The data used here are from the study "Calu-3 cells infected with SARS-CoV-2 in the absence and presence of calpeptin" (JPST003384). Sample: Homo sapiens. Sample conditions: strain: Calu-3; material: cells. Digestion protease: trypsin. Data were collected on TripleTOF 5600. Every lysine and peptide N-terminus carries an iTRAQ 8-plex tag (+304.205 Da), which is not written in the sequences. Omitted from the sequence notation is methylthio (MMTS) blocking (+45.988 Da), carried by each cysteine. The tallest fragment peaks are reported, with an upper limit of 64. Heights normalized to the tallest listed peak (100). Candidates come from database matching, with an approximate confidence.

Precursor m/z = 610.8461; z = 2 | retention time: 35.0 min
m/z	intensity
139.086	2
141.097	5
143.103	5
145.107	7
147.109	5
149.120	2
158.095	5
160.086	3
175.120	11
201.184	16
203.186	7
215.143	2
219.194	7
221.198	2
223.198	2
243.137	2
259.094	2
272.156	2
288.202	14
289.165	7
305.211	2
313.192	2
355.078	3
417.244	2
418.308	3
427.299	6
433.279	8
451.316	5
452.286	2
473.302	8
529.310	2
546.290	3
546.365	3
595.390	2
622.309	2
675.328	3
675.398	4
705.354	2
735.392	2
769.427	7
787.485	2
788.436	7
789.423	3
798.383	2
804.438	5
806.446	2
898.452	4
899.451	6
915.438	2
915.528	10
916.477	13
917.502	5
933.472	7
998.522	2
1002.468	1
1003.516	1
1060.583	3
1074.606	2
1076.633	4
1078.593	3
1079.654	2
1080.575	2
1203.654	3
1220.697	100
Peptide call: QLEEELR (confidence 99%)
Modifications: only the fixed ones | Monoisotopic mass: 1219.6715 Da | Precursor error: +5.0 ppm | Share of listed intensity explained: 18% | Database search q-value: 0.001 | Observed mass: 1219.678 Da | Order not shown by the fragments: none
Peak identities: 158.095 = y1-NH3 | 175.120 = y1 | 288.202 = y2 | 305.211 = whole tag | 417.244 = y3 | 433.279 = b1 | 546.290 = y4 | 546.365 = b2 | 675.328 = y5 | 675.398 = b3 | 804.438 = b4 | 933.472 = b5